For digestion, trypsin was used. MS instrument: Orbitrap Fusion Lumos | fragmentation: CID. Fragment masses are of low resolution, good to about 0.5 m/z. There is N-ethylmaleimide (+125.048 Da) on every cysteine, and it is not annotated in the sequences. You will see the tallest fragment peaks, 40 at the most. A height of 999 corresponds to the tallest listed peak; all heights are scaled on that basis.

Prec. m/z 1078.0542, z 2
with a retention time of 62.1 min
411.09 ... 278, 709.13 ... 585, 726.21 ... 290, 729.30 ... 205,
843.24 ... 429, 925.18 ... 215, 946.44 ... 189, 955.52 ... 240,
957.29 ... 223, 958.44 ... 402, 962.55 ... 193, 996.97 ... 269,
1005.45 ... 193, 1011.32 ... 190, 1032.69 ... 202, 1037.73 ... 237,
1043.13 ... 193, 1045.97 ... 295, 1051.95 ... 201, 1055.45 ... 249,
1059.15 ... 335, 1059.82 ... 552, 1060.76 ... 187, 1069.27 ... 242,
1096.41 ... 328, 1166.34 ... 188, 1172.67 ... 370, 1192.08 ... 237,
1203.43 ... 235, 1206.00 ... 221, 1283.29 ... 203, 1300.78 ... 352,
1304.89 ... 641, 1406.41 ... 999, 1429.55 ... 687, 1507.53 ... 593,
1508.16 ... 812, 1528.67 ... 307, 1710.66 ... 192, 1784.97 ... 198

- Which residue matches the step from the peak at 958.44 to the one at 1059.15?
  The gap comes to 100.71. The residue that fits is threonine (T), residue mass 101.05.

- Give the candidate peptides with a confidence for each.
  QIEGAQVEQITDNNGLQAVK (firm)

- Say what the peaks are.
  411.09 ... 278 b4-NH3, 709.13 ... 585 b7-NH3, 726.21 ... 290 b7, 729.30 ... 205 y7,
843.24 ... 429 y8, 925.18 ... 215 n/a, 946.44 ... 189 n/a, 955.52 ... 240 n/a,
957.29 ... 223 y18^2, 958.44 ... 402 y9, 962.55 ... 193 n/a, 996.97 ... 269 n/a,
1005.45 ... 193 n/a, 1011.32 ... 190 n/a, 1032.69 ... 202 n/a, 1037.73 ... 237 n/a,
1043.13 ... 193 n/a, 1045.97 ... 295 n/a, 1051.95 ... 201 n/a, 1055.45 ... 249 n/a,
1059.15 ... 335 y10, 1059.82 ... 552 n/a, 1060.76 ... 187 n/a, 1069.27 ... 242 precursor-H2O^2,
1096.41 ... 328 b10, 1166.34 ... 188 n/a, 1172.67 ... 370 y11, 1192.08 ... 237 n/a,
1203.43 ... 235 n/a, 1206.00 ... 221 n/a, 1283.29 ... 203 n/a, 1300.78 ... 352 y12,
1304.89 ... 641 n/a, 1406.41 ... 999 n/a, 1429.55 ... 687 y13, 1507.53 ... 593 n/a,
1508.16 ... 812 n/a, 1528.67 ... 307 y14, 1710.66 ... 192 b16, 1784.97 ... 198 y17